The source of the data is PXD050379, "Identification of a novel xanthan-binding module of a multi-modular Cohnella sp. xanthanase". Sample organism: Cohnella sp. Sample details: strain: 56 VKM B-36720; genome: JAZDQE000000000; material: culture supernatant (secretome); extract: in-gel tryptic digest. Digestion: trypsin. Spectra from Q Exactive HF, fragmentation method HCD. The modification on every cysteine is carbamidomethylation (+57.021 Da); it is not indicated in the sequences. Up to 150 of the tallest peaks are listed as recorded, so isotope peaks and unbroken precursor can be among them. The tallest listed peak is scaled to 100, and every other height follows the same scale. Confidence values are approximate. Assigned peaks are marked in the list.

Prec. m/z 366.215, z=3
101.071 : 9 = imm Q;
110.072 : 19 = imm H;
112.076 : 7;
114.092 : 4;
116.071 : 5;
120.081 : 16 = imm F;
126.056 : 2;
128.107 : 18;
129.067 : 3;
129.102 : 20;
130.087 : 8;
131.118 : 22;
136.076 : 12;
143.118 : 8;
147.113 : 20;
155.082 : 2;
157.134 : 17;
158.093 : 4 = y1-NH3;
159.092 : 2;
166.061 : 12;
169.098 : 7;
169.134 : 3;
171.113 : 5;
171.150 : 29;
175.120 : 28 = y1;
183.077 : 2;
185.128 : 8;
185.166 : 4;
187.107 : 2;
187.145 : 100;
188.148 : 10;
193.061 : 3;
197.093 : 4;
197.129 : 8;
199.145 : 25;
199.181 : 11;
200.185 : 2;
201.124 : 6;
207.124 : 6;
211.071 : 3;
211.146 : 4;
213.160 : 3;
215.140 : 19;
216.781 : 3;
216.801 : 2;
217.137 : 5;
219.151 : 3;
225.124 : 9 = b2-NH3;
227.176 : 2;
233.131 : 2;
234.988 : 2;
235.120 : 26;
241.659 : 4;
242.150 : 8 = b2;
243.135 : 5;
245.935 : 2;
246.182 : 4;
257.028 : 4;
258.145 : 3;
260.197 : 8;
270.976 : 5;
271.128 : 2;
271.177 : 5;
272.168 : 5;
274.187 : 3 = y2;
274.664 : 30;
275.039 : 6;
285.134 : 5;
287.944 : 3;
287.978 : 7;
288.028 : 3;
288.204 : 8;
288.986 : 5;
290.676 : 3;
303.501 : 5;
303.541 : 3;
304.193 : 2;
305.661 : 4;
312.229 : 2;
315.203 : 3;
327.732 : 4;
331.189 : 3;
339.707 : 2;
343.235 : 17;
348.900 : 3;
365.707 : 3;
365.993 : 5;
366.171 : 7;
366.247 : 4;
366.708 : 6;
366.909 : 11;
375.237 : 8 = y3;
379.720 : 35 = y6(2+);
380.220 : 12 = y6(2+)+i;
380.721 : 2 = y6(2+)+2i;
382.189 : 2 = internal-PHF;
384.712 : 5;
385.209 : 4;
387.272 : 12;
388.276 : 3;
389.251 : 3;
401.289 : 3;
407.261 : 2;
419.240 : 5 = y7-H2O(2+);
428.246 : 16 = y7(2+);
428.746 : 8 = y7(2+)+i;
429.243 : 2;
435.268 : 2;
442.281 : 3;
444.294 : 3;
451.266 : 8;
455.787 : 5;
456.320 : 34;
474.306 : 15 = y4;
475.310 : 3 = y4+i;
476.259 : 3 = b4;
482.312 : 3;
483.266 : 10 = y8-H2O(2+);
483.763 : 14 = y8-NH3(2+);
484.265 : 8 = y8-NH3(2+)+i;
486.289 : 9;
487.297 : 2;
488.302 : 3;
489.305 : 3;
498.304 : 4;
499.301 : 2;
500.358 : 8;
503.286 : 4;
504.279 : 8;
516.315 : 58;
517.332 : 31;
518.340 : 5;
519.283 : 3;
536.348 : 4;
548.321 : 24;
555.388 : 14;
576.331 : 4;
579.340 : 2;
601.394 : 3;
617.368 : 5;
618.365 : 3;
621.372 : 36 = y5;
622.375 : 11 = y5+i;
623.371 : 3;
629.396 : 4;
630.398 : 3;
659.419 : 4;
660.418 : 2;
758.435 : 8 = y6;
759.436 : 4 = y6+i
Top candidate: LQPHFVTVR
Confidence: very high, 99%
Next best: -
PTMs: none
Elemental formula: C51H81N15O12
Neutral mass: 1095.623 Da